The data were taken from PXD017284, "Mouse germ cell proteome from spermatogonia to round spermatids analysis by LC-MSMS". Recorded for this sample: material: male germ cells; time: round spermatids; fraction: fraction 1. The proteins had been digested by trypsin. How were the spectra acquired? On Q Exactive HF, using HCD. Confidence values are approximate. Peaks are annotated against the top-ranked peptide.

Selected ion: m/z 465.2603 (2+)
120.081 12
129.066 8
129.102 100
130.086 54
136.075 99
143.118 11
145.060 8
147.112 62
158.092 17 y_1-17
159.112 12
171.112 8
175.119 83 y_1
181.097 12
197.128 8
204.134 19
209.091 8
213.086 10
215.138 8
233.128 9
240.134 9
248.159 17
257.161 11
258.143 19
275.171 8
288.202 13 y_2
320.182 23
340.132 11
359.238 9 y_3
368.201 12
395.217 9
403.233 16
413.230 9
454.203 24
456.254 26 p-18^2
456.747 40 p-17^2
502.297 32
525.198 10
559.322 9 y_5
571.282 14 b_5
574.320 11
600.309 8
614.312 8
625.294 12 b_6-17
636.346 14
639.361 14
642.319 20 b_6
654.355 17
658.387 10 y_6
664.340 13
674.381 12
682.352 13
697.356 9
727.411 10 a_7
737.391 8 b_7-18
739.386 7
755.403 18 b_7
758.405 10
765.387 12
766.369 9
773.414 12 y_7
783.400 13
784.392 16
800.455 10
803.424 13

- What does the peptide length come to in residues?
  Residue count: 8.

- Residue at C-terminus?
  Arginine, R.

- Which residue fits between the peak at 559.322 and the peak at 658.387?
  Between the peaks lies a gap of 99.065, matching valine (V), for which the residue mass is 99.068.

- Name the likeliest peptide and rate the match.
  #1 RDVAEALR: 0.99